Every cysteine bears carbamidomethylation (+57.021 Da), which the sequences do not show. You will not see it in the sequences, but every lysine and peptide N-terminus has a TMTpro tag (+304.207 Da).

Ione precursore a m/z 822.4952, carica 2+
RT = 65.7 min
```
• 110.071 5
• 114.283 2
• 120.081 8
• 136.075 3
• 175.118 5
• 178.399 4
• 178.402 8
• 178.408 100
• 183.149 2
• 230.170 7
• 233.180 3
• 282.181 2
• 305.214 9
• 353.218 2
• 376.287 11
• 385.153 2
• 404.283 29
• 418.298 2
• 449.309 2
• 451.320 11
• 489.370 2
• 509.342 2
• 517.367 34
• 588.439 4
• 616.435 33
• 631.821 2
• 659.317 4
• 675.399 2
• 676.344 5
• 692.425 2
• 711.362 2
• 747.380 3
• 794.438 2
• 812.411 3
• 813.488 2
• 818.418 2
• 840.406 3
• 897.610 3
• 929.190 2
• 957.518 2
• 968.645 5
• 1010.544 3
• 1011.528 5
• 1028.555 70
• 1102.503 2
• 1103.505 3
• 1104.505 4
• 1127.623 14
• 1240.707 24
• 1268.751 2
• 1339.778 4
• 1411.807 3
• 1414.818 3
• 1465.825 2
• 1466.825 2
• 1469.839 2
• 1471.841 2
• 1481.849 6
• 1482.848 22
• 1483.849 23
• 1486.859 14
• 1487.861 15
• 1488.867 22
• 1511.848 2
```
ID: VLVPLAAPSMSVR (0.99)
Modified residues: only the fixed ones
Elemental formula: C68[13C]7H131N17[15N]2O19S
Explained intensity: 46%
Backbone bonds with an ion: 7 of 12
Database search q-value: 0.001
Protein match: Protein capicua homolog (CIC, Q96RK0)
Position in protein: 1831-1843
Precursor neutral mass: 1642.976 Da
Order not shown by the fragments: P4-L5, P8-V12
Peaks accounted for:
- 175.118: y1
- 282.181: int. PLA
- 305.214: intact tag
- 353.218: int. PLAA
- 376.287: a1
- 404.283: b1
- 489.370: a2
- 517.367: b2
- 588.439: a3
- 616.435: b3
- 659.317: y6-NH3
- 676.344: y6
- 747.380: y7
- 813.488: prec-H2O(2+)
- 818.418: y8
- 897.610: b6
- 968.645: b7
- 1010.544: y10-H2O
- 1011.528: y10-NH3
- 1028.555: y10
- 1127.623: y11
- 1240.707: y12

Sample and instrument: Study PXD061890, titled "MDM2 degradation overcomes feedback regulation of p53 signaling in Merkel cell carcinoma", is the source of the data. Sample species: Homo sapiens. Proteolysis was carried out with trypsin. Instrument = Orbitrap Fusion Lumos; fragmentation = HCD.